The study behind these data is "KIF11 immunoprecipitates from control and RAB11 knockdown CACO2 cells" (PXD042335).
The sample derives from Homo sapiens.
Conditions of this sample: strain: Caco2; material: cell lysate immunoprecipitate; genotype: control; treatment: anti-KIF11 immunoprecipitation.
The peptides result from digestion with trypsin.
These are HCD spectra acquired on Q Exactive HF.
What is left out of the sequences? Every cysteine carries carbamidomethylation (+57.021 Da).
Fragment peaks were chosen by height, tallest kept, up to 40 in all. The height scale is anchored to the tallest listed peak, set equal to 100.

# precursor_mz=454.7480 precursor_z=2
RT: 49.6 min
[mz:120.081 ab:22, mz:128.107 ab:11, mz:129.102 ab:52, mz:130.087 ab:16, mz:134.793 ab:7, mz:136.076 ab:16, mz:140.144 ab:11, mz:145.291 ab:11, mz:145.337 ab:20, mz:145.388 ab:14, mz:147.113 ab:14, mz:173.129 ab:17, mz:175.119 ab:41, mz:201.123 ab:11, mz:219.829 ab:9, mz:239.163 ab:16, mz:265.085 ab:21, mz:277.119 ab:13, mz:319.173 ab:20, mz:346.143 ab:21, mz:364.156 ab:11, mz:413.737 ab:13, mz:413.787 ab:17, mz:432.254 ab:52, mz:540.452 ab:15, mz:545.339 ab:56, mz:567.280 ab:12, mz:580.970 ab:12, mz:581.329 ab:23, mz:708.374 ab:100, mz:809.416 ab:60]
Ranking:
1. VTM(diox)LISGR (confidence 90%)
PTMs: dioxidation on M3
Calculated mass: 907.4797 Da
Precursor error: +1.9 ppm
Explained intensity: 58%
Bond coverage: 6 of 7
Source protein: Lipocalin-1 (LCN1, P31025)
Protein positions: 71-78
Protein's organism: Homo sapiens
Observed mass: 907.481 Da
Order taken from the database: S6-G7
Peak annotations:
[mz:120.081 ab:22 <none>, mz:128.107 ab:11 <none>, mz:129.102 ab:52 <none>, mz:130.087 ab:16 <none>, mz:134.793 ab:7 <none>, mz:136.076 ab:16 <none>, mz:140.144 ab:11 <none>, mz:145.291 ab:11 <none>, mz:145.337 ab:20 <none>, mz:145.388 ab:14 <none>, mz:147.113 ab:14 <none>, mz:173.129 ab:17 <a2>, mz:175.119 ab:41 <y1>, mz:201.123 ab:11 <b2>, mz:219.829 ab:9 <none>, mz:239.163 ab:16 <none>, mz:265.085 ab:21 <int(TM(diox))>, mz:277.119 ab:13 <int(M(diox)L)>, mz:319.173 ab:20 <y3>, mz:346.143 ab:21 <b3-H2O>, mz:364.156 ab:11 <b3>, mz:413.737 ab:13 <none>, mz:413.787 ab:17 <none>, mz:432.254 ab:52 <y4>, mz:540.452 ab:15 <none>, mz:545.339 ab:56 <y5>, mz:567.280 ab:12 <none>, mz:580.970 ab:12 <none>, mz:581.329 ab:23 <none>, mz:708.374 ab:100 <y6>, mz:809.416 ab:60 <y7>]